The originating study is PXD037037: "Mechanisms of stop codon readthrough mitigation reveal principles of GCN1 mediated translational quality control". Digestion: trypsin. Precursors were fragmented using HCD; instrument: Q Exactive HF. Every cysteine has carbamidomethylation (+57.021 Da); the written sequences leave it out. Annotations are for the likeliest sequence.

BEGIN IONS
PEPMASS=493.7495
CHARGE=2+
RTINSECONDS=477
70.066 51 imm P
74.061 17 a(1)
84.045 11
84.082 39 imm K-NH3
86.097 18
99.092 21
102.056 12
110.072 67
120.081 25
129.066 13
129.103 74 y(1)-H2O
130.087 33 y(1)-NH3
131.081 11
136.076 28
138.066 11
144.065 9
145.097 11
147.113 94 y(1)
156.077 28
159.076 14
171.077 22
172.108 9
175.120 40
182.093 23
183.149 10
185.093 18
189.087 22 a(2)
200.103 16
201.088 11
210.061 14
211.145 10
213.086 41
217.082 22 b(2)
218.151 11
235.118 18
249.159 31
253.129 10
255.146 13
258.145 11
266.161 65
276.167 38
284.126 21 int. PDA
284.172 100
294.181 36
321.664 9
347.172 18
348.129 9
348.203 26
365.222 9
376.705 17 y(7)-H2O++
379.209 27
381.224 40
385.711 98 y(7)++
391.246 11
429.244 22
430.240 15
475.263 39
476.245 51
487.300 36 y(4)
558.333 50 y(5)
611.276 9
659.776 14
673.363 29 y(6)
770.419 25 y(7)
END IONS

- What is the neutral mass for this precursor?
  985.484 Da; that is (m/z − 1.00728) times 2.

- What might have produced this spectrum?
  TDPDAPSRK
P(correct): 99%

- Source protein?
  Phosphatidylethanolamine-binding protein homolog F40A3.3 (F40A3.3, O16264, Caenorhabditis elegans), residues 103 to 111 (shared; other genes: 2).

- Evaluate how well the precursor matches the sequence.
  Against the calculated m/z of 493.7487, the error is +1.6 ppm.

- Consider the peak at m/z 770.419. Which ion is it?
  At m/z 770.419: y(7), corresponding to the last 7 residues (PDAPSRK), charge 1+.